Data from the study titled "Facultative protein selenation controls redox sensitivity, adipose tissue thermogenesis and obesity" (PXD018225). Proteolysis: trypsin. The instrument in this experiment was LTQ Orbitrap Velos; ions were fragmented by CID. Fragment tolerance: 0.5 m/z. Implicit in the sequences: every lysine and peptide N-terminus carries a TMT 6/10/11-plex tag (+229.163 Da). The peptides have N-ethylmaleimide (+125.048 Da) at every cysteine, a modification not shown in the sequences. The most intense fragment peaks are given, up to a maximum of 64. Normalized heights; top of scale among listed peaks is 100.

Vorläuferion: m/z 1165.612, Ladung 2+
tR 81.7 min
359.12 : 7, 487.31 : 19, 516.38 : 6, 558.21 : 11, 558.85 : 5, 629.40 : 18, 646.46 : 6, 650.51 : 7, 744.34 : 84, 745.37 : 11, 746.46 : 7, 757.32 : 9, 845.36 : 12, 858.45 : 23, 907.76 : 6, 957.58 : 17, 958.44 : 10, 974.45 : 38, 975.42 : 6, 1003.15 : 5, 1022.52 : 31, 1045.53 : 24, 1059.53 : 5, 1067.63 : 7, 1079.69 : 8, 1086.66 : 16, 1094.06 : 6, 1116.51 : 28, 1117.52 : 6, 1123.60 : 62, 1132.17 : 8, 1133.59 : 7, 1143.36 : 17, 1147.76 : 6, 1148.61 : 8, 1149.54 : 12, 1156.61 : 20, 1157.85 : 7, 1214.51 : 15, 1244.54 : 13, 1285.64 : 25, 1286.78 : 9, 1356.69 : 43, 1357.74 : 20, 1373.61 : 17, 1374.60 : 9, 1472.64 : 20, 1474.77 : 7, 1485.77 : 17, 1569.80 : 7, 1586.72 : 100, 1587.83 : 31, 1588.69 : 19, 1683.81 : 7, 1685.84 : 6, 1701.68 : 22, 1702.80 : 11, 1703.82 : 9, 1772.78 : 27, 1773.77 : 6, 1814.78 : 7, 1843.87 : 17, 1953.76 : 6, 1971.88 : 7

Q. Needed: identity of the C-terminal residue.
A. Arginine, symbol R.

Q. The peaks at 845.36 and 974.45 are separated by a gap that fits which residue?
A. The match is glutamate (E): gap 129.09, residue mass 129.04.

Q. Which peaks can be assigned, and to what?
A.
ion	m/z
y4	516.38
y6	757.32
y7	858.45
y8	957.58
y9	1086.66
y10	1214.51
y11	1285.64
y12	1356.69
y13	1485.77
y14	1586.72
y16	1772.78
y17	1843.87
y18	1971.88
b1	359.12
b2	487.31
b3	558.21
b5	744.34
b6	845.36
b7	974.45
b8	1045.53
b9	1116.51
b10	1244.54
b11	1373.61
b12	1472.64
b15	1814.78
y14-NH3	1569.80
y5 or b4	629.40
b14 or y15	1701.68
p-H2O++	1156.61
b5 M+1	745.37
y8 M+1	958.44
b7 M+1	975.42
b9 M+1	1117.52
y11 M+1	1286.78
y12 M+1	1357.74
b11 M+1	1374.60
y14 M+1	1587.83
y16 M+1	1773.77

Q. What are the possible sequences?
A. EQAADTEAAQEVTQLLVER
Probability: 99%

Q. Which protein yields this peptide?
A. AP-3 complex subunit delta-1 (Ap3d1, O54774), residues 538 to 556.

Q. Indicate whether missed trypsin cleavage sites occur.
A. No missed sites.

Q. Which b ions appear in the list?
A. b1, b2, b3, b5, b6, b7, b8, b9, b10, b11, b12 and b15.

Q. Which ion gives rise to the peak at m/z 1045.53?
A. Ion b8 is the peak at m/z 1045.53: the first 8 residues (EQAADTEA), charge 1+.